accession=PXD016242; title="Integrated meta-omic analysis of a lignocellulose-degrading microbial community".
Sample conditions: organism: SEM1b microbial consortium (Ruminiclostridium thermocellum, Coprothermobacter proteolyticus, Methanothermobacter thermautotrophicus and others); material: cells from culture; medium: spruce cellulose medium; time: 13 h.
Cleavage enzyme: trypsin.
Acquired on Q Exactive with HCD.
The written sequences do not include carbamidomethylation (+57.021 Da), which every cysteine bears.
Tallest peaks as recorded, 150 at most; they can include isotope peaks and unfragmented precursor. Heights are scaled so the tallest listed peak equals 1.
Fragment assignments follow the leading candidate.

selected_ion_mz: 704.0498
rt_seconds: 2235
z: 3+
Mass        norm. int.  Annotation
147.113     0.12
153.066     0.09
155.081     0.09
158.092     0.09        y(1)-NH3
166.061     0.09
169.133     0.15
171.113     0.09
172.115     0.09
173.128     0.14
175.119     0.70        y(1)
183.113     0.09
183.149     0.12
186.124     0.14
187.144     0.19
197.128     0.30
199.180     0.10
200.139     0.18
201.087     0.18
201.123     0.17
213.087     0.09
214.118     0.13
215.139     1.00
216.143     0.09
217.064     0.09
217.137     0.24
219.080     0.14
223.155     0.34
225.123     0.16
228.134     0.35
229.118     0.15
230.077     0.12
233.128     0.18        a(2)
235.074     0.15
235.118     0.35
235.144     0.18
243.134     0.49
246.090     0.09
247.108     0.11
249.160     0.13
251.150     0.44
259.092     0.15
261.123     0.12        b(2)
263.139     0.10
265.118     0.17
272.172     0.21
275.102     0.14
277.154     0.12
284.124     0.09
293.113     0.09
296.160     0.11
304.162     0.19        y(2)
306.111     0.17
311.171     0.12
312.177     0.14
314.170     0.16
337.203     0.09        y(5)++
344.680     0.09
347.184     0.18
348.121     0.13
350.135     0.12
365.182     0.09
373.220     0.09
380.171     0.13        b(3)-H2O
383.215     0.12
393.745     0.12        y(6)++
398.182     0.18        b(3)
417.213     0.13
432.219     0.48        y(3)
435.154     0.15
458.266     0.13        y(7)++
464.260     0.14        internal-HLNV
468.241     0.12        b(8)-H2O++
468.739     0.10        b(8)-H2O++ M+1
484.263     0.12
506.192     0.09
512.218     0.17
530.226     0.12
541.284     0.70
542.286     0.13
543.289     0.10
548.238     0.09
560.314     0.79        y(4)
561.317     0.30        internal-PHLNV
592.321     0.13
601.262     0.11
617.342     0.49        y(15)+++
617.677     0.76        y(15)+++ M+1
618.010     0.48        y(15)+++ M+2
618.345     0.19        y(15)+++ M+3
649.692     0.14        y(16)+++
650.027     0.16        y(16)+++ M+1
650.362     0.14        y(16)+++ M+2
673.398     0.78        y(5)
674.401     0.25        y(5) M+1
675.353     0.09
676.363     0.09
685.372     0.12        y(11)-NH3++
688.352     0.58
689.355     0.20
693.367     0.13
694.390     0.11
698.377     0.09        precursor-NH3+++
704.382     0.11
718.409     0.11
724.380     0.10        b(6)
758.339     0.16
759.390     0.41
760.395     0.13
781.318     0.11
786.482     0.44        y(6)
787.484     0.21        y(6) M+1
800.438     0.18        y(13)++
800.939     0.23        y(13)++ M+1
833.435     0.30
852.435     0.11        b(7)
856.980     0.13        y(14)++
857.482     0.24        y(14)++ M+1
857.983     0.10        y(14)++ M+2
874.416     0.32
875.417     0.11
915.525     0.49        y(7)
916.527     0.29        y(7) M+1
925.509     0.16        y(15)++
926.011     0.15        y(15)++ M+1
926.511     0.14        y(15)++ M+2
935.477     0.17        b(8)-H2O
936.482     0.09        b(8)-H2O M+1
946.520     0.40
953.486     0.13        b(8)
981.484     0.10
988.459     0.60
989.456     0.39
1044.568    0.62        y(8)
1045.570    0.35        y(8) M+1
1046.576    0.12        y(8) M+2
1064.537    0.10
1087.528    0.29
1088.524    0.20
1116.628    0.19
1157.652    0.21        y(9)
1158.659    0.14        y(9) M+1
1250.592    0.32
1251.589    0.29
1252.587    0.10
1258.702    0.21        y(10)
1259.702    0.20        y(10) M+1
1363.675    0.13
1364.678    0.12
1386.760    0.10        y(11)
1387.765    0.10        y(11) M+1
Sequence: YPHLNVQTLEELLKQER
Match confidence: 99%
Mods: none | Chemical formula: C94H152N26O29 | Error: +2.7 ppm | Matched intensity: 42% | Cleavages seen: 15 of 16 | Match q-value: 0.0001 | Measured neutral mass: 2109.128 Da | Stretches of unproven order: N5-V6